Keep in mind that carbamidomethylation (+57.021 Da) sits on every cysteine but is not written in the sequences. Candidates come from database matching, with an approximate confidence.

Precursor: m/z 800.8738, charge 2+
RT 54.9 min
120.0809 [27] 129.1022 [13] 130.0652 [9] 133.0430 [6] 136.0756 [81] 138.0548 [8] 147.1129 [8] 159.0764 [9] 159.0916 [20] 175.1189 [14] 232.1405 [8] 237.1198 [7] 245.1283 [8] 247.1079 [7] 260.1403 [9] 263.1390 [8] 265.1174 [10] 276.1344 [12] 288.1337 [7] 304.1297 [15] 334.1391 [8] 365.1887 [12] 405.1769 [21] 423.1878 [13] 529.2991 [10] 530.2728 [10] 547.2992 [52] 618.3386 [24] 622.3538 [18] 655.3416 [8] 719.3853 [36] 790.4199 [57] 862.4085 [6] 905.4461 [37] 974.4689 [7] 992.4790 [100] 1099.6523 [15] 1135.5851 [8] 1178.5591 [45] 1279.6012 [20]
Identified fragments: 175.1189 y1, 232.1405 y2, 547.2992 y5, 618.3386 y6, 719.3853 y7, 790.4199 y8, 905.4461 y9, 992.4790 y10, 1178.5591 y11, 1279.6012 y12, 159.0764 b2, 423.1878 b4, 530.2728 y5-NH3, 974.4689 y10-H2O, 304.1297 b3-H2O, 405.1769 b4-H2O, 245.1283 PF internal, 247.1079 YT-H2O internal, 260.1403 TW-CO internal, 265.1174 YT internal, 276.1344 FAG internal, 288.1337 TW internal, 120.0809 immonium F, 136.0756 immonium Y, 159.0916 immonium W
ID: ASYTWSDATAPFAGR (99%)
Modified residues: none; Calculated monoisotopic mass: 1599.7318 Da; Mass error: +0.8 ppm; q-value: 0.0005; Peptide ends: one end was not made by the enzyme

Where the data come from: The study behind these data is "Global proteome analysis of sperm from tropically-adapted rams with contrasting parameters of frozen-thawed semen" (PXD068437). The sample material stems from Ovis aries. Experimental condition: strain: hair sheep. Enzyme: trypsin. The data come from Q Exactive Plus.